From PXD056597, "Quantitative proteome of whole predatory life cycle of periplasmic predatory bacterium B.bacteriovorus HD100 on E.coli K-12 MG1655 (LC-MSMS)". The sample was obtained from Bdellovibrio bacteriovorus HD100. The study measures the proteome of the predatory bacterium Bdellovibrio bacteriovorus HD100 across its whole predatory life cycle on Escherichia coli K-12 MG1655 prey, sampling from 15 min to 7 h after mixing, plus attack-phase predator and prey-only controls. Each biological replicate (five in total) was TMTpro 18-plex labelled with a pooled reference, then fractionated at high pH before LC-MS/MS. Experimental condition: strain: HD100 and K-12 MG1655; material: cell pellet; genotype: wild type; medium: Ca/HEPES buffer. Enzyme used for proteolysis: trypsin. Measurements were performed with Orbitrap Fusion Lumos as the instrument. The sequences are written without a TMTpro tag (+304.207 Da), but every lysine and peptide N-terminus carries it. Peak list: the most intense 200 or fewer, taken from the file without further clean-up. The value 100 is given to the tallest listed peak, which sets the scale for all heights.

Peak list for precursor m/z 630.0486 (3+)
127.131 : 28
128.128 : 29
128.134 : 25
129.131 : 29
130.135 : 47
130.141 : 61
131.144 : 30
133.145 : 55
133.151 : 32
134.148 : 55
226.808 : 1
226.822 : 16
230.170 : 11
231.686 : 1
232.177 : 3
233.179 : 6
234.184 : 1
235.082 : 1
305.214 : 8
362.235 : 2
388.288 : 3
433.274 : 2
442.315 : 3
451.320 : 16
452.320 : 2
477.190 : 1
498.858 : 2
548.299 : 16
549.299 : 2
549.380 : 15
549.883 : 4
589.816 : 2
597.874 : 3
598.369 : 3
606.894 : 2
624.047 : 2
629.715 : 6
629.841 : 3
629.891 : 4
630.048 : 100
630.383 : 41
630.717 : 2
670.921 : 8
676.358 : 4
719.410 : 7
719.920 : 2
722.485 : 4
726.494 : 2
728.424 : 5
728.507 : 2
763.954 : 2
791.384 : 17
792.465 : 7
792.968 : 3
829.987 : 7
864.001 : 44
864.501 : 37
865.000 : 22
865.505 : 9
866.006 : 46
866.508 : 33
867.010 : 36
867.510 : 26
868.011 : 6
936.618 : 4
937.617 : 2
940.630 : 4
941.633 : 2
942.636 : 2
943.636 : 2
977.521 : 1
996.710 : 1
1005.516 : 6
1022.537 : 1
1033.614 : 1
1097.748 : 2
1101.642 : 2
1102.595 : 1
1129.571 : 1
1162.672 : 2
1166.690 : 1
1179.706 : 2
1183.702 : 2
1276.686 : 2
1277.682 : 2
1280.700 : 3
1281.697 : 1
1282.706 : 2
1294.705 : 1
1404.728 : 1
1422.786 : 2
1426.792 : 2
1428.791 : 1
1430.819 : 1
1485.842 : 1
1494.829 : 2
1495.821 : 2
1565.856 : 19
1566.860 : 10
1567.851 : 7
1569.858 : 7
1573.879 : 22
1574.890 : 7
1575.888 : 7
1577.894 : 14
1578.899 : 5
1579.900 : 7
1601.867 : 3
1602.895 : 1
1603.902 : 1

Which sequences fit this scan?
GADQDTIKK (prob. 99%)

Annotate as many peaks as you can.
mz,ion
451.320,y1
442.315,y2++
996.710,y3
498.858,y3++
1097.748,y4
549.380,y4++
606.894,y5++
670.921,y6++
763.954,y8++
362.235,b1
433.274,b2
548.299,b3
676.358,b4
791.384,b5
1005.516,b7
719.410,b8++
719.920,y7-NH3++
977.521,a7
624.047,prec-H2O+++
630.048,prec+++
305.214,whole tag
127.131,reporter ion
128.128,reporter ion
128.134,reporter ion
129.131,reporter ion
130.135,reporter ion
130.141,reporter ion
131.144,reporter ion
133.145,reporter ion
133.151,reporter ion
134.148,reporter ion
452.320,y1 isotope
549.299,b3 isotope
549.883,y4++ isotope
630.383,prec+++ isotope
630.717,prec+++ 2nd isotope

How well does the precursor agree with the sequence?
Theoretical m/z 630.0488; mass error -0.4 ppm.

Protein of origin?
Chaperone protein DnaJ (dnaJ, Q6MNG0), residues 16 to 24.

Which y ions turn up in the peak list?
y1, y2, y3, y4, y5, y6 and y8.